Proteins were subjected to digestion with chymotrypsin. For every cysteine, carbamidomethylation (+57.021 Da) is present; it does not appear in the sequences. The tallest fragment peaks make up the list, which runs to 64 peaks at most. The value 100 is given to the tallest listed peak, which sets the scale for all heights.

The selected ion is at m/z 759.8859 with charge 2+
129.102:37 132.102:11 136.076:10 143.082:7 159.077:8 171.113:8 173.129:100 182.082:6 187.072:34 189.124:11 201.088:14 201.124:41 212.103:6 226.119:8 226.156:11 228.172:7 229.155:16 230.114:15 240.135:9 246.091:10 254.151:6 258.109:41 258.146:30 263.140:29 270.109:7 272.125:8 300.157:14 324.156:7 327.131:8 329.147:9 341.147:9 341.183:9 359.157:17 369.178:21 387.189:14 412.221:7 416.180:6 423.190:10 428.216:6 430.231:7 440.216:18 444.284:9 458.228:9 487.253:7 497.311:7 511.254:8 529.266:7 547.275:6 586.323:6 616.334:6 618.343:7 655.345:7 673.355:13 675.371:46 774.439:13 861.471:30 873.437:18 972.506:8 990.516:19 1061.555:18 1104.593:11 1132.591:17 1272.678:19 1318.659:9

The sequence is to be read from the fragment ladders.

A neutral mass of 1517.757 Da follows from the precursor at m/z 759.8859 with charge 2+.

The y-ion series, read from the C-terminus, with a start of 19.018 (water plus a proton):
y1 132.102: +113.084 = L/I
y2 189.124: +57.022 = G
y(n) 547.275: +358.151 = residues left unassigned
y(n) 675.371: +128.096 = K
y(n) 774.439: +99.068 = V
y(n) 861.471: +87.032 = S
y(n) 990.516: +129.045 = E
y(n) 1061.555: +71.039 = A
y(n) 1132.591: +71.036 = A
y(n) 1318.659: +186.068 = a gap (could be W, or A + D, or E + G, in either order)
From the last y ion to the intact peptide (MH+): 200.11 = a gap (could be L/I + S, or T + V, in either order)

b fragments, read from the N-terminus, starting with one proton (1.007):
b2 201.124: +200.117 = a gap (could be L/I + S, or T + V, in either order)
b3 258.146: +57.022 = G
b4 387.189: +129.043 = E
b5 458.228: +71.039 = A
b6 529.266: +71.038 = A
b(n) 972.506: +443.240 = residues left unassigned

The steps fix <200.117>GEAAESVK<358.151>GL, where a mass stands for residues that they leave open. L is written for L/I.

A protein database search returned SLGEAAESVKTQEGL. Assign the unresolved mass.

SL weighs 200.116, for the gap of 200.117.
TQE weighs 358.149, for the gap of 358.151.
Whole peptide: calculated 1517.757 Da, measured 1517.757.

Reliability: confident
Ion assignments: [(132.102, "y1"), (143.082, "int AA"), (159.077, "int GE-CO"), (171.113, "y2-H2O"), (173.129, "a2"), (187.072, "int GE"), (189.124, "y2"), (201.088, "int EA"), (201.124, "b2"), (212.103, "int TQ-H2O"), (228.172, "int VK"), (230.114, "int TQ"), (240.135, "b3-H2O"), (258.109, "int QE"), (258.146, "b3"), (272.125, "int EAA"), (300.157, "y3-H2O"), (329.147, "int GEAA"), (341.147, "int TQE-H2O"), (359.157, "int TQE"), (369.178, "b4-H2O"), (387.189, "b4"), (416.180, "int TQEG"), (428.216, "y4-H2O"), (430.231, "a5"), (440.216, "b5-H2O"), (458.228, "b5"), (487.253, "y9-NH3++"), (511.254, "b6-H2O"), (529.266, "b6"), (547.275, "y5"), (675.371, "y6"), (774.439, "y7"), (861.471, "y8"), (972.506, "b10"), (990.516, "y9"), (1061.555, "y10"), (1132.591, "y11"), (1318.659, "y13")]